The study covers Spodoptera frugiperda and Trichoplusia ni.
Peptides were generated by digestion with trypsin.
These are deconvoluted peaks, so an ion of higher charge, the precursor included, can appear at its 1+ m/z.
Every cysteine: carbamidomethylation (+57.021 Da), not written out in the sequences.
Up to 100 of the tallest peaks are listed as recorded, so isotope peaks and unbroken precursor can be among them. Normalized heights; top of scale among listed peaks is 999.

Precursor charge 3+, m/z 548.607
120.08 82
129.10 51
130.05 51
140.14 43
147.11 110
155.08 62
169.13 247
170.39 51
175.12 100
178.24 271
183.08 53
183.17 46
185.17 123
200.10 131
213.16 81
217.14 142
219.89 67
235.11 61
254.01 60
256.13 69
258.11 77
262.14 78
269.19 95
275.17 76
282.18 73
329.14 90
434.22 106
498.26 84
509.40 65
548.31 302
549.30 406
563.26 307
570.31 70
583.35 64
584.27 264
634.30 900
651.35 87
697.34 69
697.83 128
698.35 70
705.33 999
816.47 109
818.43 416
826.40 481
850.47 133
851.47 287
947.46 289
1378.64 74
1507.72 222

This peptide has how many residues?
15 amino acid residues.

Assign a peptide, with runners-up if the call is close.
1. AQEPSALEIAAEQMR (0.99)

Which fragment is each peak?
mz,ion
175.12,y1
183.08,b2-NH3
200.10,b2
256.13,int. PSA
258.11,int. QE
329.14,b3
434.22,y3
498.26,int. PSALE
563.26,y4
584.27,b6
634.30,y5
697.34,b7
705.33,y6
818.43,y7
826.40,b8
947.46,y8

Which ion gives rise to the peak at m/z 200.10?
Ion b2 is the peak at m/z 200.10: the first 2 residues (AQ), charge 1+.

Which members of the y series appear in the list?
y1, y3, y4, y5, y6, y7 and y8.